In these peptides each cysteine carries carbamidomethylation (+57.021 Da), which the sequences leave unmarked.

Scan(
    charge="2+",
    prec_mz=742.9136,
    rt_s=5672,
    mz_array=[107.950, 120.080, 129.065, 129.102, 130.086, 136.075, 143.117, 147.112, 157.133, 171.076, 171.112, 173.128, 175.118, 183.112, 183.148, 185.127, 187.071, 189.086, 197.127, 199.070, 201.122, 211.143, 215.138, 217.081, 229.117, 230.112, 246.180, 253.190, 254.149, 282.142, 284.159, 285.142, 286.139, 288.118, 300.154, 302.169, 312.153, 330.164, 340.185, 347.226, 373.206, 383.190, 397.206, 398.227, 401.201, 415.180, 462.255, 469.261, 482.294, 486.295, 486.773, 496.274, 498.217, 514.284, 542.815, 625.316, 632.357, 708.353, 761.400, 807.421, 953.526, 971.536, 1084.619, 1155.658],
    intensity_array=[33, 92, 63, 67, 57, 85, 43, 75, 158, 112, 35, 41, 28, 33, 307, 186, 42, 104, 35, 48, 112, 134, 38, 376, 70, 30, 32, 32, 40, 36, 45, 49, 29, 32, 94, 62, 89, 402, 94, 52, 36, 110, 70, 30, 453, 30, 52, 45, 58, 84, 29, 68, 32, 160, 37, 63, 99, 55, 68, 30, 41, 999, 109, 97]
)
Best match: TDIALPIEGLDTVK (prob. 0.99)
Formula: C66H113N15O23
Mass error: -0.5 ppm
Matched intensity: 82%
Bonds covered: 10 of 13
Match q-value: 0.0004
From protein: alpha-glucosidase (Bma-atgp-2, A0A0H5SMG8)
Taxon: Brugia malayi
Measured neutral mass: 1483.813 Da
Stretches of unproven order: T1-D2, P6-I7, G9-L10
Matched peaks:
| m/z | ion |
|---|---|
| 147.112 | y1 +K |
| 246.180 | y2 +V |
| 347.226 | y3 +T |
| 462.255 | y4 +D |
| 632.357 | y6 +GL |
| 761.400 | y7 +E |
| 971.536 | y9 +PI |
| 1084.619 | y10 +L |
| 542.815 | y10 2+ |
| 1155.658 | y11 +A |
| 217.081 | b2 +TD |
| 330.164 | b3 +I |
| 401.201 | b4 +A |
| 514.284 | b5 +L |
| 129.102 | y1-H2O |
| 130.086 | y1-NH3 |
| 953.526 | y9-H2O |
| 199.070 | b2-H2O |
| 312.153 | b3-H2O |
| 383.190 | b4-H2O |
| 496.274 | b5-H2O |
| 189.086 | a2 |
| 302.169 | a3 |
| 373.206 | a4 |
| 143.117 | internal-GL-CO |
| 157.133 | internal-IA-CO |
| 171.112 | internal-GL |
| 173.128 | internal-TV-CO |
| 183.112 | internal-TV-H2O |
| 183.148 | internal-LP-CO |
| 185.127 | internal-IA |
| 187.071 | internal-EG |
| 201.122 | internal-TV |
| 211.143 | internal-LP |
| 229.117 | internal-DI |
| 286.139 | internal-GLD |
| 300.154 | internal-DIA |
| 340.185 | internal-PIE |
| 397.206 | internal-PIEG |
| 415.180 | internal-EGLD |
| 625.316 | internal-PIEGLD |

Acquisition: Sample source (organism): Brugia malayi. Experimental condition: material: microfilariae; time: microfilariae; treatment: PNGase F deglycosylation in 18O water; extract: total tryptic peptides (no enrichment). The proteins underwent trypsin digestion. The instrument was Q Exactive, and the fragmentation method was HCD.